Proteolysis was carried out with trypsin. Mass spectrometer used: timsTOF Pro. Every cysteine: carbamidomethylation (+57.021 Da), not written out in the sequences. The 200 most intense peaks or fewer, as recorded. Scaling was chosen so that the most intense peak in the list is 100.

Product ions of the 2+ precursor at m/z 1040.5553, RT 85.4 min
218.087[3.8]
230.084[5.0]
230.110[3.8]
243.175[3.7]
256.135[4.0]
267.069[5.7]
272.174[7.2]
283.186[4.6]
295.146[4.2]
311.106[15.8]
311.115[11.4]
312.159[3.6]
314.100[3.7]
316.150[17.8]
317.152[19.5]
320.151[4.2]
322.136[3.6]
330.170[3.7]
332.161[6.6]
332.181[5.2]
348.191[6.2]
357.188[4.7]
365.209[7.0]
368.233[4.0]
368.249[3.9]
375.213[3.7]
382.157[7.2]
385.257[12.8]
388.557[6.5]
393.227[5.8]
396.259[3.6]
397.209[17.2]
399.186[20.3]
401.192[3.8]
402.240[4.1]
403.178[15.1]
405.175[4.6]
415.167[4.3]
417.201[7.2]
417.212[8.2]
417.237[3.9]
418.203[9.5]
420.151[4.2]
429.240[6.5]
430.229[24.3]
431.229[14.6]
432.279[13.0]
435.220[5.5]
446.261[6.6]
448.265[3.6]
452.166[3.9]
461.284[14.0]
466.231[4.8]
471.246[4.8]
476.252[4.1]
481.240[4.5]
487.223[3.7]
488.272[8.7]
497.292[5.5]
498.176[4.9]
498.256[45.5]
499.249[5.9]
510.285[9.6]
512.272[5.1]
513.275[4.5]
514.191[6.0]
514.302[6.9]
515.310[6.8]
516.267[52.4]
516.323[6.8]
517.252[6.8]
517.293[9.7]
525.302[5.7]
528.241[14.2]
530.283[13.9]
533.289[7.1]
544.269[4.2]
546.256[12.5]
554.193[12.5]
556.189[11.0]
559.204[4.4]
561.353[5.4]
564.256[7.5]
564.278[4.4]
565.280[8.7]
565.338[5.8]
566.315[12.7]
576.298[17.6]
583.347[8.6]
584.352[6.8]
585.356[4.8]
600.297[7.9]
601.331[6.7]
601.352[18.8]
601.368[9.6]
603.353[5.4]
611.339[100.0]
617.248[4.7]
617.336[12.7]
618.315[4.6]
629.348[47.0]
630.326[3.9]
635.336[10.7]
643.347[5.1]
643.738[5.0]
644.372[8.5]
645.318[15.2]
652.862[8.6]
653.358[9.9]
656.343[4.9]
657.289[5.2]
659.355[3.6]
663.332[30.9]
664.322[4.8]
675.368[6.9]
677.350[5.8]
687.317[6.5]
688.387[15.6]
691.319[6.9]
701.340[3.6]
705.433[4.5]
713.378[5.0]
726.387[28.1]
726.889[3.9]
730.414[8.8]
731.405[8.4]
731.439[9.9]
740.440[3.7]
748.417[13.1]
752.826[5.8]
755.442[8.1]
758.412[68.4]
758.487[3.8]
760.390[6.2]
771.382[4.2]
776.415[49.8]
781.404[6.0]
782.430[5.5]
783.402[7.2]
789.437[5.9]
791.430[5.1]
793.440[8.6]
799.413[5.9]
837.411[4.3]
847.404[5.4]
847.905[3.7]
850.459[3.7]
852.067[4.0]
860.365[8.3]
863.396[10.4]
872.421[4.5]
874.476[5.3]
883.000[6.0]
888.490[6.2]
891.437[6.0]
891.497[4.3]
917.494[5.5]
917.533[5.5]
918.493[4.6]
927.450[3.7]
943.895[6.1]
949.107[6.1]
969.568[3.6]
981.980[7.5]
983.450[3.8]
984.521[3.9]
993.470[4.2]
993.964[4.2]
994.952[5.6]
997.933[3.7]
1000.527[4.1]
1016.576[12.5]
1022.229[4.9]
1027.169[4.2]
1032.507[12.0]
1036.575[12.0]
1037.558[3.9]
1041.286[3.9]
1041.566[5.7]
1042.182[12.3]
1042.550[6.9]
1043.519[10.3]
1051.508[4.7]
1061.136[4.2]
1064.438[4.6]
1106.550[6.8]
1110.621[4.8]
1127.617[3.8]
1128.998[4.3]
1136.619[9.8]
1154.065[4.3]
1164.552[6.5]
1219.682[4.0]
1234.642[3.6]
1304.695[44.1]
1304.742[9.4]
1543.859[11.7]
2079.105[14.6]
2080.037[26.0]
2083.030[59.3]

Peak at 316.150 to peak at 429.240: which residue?
Measured gap 113.090 versus residue mass 113.084: a match to leucine or isoleucine (L/I).

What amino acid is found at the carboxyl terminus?
Arginine, i.e. R.

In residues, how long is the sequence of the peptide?
Length: 19 residues.

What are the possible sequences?
#1 TDVLSLFPATFVTATMIPR (0.99)

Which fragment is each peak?
  611.339 b6-H2O
  758.412 b7-H2O
  516.267 b5
  776.415 b7
  629.348 b6
  498.256 b5-H2O
  1304.695 y12
  726.387 y13++
  316.150 b3
  688.387 y6
  385.257 y3
  617.336 y5
  653.358 y12++ isotope
  1136.619 y10
  488.272 a5
  652.862 y12++
  417.212 internal FPAT
  272.174 y2
  429.240 b4
  888.490 y8
  348.191 internal SLF
  883.000 y16++
  789.437 y7
  874.476 y16-NH3++
  368.233 y3-NH3
  726.889 y13++ isotope

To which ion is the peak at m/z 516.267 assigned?
m/z 516.267: b5, the first 5 residues (TDVLS), charge 1+.

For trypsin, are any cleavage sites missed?
There are none.

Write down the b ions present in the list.
b3, b4, b5, b6 and b7.

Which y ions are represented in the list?
y2, y3, y5, y6, y7, y8, y10, y12, y13 and y16.